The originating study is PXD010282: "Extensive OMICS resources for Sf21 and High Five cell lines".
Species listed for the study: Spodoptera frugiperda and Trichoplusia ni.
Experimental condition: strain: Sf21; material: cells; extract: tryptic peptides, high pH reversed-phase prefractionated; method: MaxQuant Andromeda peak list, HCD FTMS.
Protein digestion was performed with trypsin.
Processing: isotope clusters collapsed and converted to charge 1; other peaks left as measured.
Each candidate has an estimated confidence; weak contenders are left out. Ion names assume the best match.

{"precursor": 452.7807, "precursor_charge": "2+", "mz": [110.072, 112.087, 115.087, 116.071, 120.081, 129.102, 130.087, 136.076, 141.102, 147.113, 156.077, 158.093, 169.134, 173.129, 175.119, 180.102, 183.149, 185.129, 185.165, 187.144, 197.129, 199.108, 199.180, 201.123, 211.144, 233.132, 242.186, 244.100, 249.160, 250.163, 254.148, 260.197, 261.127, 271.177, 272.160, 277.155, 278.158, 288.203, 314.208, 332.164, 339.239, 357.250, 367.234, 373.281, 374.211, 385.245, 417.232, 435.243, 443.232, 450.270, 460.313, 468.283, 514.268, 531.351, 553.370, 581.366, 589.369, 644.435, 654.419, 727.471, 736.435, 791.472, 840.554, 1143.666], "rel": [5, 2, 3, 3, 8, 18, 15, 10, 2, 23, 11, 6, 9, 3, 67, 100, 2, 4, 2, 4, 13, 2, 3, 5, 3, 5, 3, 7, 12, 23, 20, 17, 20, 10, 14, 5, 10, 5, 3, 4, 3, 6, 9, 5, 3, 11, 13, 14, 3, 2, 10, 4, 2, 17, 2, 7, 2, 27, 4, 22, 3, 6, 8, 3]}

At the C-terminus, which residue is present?
Lysine (K).

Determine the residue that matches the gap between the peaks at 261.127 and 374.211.
Delta = 113.084; match: leucine or isoleucine (L/I) (residue mass 113.084).

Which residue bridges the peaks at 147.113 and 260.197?
A difference of 113.084 is observed; it matches leucine or isoleucine (L/I), residue mass 113.084.

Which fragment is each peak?
129.102,y1-H2O
130.087,y1-NH3
147.113,y1
197.129,b2-CH4SO
233.132,a2
242.186,y2-H2O
254.148,IAS-H2O internal
260.197,y2
261.127,b2
272.160,IAS internal
314.208,y6-NH3 2+
332.164,M[Oxidation]IA internal
373.281,y3
374.211,b3
385.245,IASL internal
460.313,y4
468.283,b5-CH4SO
514.268,b5-H2O
531.351,y5
581.366,b6-CH4SO
644.435,y6
727.471,y7-CH4SO
791.472,y7

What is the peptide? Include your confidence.
LM[Oxidation]IASLLK
Match probability: 99%
Alternatives: nothing close

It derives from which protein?
Aspartate--tRNA ligase, mitochondrial (LOC118261871, A0A9R0EDS7, Spodoptera frugiperda), residues 460 to 467 (not unique: other genes encoding it, 1).

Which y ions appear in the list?
y1, y2, y3, y4, y5, y6 and y7.